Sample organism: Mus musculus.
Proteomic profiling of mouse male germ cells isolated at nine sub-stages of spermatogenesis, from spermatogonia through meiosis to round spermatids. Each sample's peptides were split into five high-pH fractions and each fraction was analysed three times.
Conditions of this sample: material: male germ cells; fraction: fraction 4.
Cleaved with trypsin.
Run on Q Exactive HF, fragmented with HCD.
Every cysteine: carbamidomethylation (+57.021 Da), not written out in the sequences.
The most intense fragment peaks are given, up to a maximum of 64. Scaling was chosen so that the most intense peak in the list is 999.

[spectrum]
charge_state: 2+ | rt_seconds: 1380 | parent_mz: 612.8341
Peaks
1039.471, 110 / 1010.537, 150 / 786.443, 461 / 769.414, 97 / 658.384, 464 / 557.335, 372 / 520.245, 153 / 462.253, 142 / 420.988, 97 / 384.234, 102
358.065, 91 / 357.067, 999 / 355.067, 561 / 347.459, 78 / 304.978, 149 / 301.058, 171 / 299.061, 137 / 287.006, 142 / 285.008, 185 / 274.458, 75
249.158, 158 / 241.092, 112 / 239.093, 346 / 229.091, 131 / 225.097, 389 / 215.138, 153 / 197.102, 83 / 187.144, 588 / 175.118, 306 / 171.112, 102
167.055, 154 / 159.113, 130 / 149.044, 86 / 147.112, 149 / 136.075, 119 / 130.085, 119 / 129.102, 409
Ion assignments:
175.118 → y1 +R
557.335 → y5
658.384 → y6 +T
786.443 → y7 +Q
462.253 → y8(2+) +H
1010.537 → y9 +S
215.138 → b2 +TL
769.414 → y7-NH3
187.144 → a2
Suggested sequence: TLSHQTPLTAR - secure
Modifications: none; Elemental formula: C52H89N17O17; Error: -7.0 ppm; Bond coverage: 6 of 10; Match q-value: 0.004; From protein: Ras-like protein family member 12 (Rasl12, Q08AT1); Stretches of unproven order: T1-L2, P7-A10